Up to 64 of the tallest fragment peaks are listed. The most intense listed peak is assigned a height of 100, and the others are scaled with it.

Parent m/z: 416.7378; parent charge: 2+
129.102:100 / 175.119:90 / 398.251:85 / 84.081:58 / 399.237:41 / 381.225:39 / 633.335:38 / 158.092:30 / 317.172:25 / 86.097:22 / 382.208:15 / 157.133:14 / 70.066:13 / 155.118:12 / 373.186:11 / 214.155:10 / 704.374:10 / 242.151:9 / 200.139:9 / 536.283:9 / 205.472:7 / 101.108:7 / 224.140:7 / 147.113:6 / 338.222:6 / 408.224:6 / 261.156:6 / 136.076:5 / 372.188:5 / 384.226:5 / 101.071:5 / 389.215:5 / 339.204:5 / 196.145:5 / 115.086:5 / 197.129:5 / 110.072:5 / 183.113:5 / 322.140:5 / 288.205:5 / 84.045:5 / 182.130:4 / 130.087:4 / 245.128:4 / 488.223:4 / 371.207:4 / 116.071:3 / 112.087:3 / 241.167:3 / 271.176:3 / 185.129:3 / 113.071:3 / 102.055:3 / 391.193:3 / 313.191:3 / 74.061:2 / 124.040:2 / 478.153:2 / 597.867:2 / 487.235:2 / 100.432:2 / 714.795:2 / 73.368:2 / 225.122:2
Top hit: KAPFQNK
Assignment confidence: 99%
Modifications: none
Error: +0.9 ppm
Matched intensity: 39%
Backbone bonds with an ion: 6 of 6
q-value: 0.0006
From protein: Zinc finger RNA-binding protein (ZFR, Q96KR1)
Protein positions: 311-317
Observed mass: 831.461 Da
Order taken from the database: none
Peak labels: 70.066 immonium P, 84.045 immonium Q-NH3, 84.081 immonium K-NH3, 101.071 immonium Q, 101.108 a1, 129.102 y1-H2O, 130.087 y1-NH3, 147.113 y1, 182.130 b2-H2O, 183.113 b2-NH3, 200.139 b2, 261.156 y2, 317.172 y5^2+, 371.207 y3-H2O, 372.188 y3-NH3, 389.215 y3, 408.224 precursor-NH3^2+, 536.283 y4, 633.335 y5, 704.374 y6

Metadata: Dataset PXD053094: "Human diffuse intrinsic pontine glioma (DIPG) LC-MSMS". The sample was sourced from Homo sapiens. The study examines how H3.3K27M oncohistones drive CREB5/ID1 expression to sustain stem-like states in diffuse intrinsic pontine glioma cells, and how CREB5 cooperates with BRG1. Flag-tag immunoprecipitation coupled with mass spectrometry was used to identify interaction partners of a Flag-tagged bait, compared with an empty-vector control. Proteins were proteolysed with trypsin. Mass spectrometer Q Exactive HF, fragmentation HCD.